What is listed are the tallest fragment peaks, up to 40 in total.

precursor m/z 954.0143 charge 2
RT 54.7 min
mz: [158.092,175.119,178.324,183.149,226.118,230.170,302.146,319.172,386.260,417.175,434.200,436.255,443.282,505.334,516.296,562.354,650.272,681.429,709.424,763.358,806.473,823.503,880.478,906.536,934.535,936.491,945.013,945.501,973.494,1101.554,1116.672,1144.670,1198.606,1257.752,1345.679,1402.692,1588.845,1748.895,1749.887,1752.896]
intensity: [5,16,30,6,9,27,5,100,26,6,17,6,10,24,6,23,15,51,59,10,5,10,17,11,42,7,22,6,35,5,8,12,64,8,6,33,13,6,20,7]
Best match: FK[TMT6plex]GFPQPILSEDGSR (confident, 99%)
Modified residues: a TMT 6/10/11-plex tag on K2 | Error: -0.6 ppm | Share of listed intensity explained: 84% | Backbone bonds with an ion: 12 of 14 | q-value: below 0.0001 | Source protein: Myoferlin (MYOF, Q9NZM1) | Neutral mass: 1906.014 Da
Matched peaks: 158.092 y1-NH3; 175.119 y1; 226.118 internal PQ; 230.170 intact tag; 302.146 y3-NH3; 319.172 y3; 417.175 y4-NH3; 434.200 y4; 436.255 internal PQPI; 505.334 b2; 516.296 b7(2+); 562.354 b3; 650.272 y6; 681.429 a4; 709.424 b4; 763.358 y7; 806.473 b5; 880.478 y14(2+); 906.536 a6; 934.535 b6; 945.013 precursor-H2O(2+); 945.501 precursor-NH3(2+); 973.494 y9; 1101.554 y10; 1116.672 a8; 1144.670 b8; 1198.606 y11; 1257.752 b9; 1345.679 y12; 1402.692 y13; 1588.845 b12

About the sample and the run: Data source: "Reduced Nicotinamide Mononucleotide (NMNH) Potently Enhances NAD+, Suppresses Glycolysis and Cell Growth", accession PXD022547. Taxonomy: Homo sapiens. Sample details: material: cultured cells. The enzyme used for digestion was trypsin. Instrument: Orbitrap Fusion Lumos; fragmentation: HCD.